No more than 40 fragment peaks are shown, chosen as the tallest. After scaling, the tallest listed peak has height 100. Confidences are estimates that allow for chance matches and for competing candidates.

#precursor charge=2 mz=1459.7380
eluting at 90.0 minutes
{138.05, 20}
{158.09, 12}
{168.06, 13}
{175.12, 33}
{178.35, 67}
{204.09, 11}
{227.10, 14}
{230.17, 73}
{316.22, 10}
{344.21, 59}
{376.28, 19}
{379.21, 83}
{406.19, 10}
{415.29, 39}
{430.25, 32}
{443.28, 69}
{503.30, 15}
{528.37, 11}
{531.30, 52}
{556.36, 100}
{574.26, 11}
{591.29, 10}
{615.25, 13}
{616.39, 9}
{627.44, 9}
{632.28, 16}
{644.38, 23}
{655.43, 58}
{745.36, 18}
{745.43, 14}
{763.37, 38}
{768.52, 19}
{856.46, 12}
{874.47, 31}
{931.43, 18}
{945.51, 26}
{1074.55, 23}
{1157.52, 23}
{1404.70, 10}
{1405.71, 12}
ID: [TMT6plex]-AETITEAEPEVDNLLVSDATPDGFR (90%)
Elemental formula: C123[13C]4H201N30[15N]O47 | Monoisotopic mass: 2917.4396 Da | Mass error: +7.5 ppm | Share of listed intensity explained: 47% | Bond coverage: 12 of 24 | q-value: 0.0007 | Protein match: Tenascin (Tnc, Q80YX1) | Position in protein: 1522-1546 | Residues the ladder does not order: A1-E2, P9-D12, N13-D18, A19-T20, P21-D22, G23-F24
Fragment annotation: 158.09 (y1-17), 175.12 (y1), 230.17 (cleaved tag), 379.21 (y3), 430.25 (b2), 503.30 (a3), 531.30 (b3), 574.26 (y5-17), 591.29 (y5), 616.39 (a4), 644.38 (b4), 745.36 (y7-18), 745.43 (b5), 763.37 (y7), 856.46 (b6-18), 874.47 (b6), 945.51 (b7), 1074.55 (b8), 1404.70 (y13), 1405.71 (y13 M+1)

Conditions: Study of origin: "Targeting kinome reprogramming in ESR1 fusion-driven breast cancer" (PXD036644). The study covers Homo sapiens and Mus musculus. Sample details: material: patient-derived xenograft tumor; clinical group: ER-positive breast cancer; fraction: 05. Digested with trypsin. Fragmentation: HCD; instrument: LTQ Orbitrap.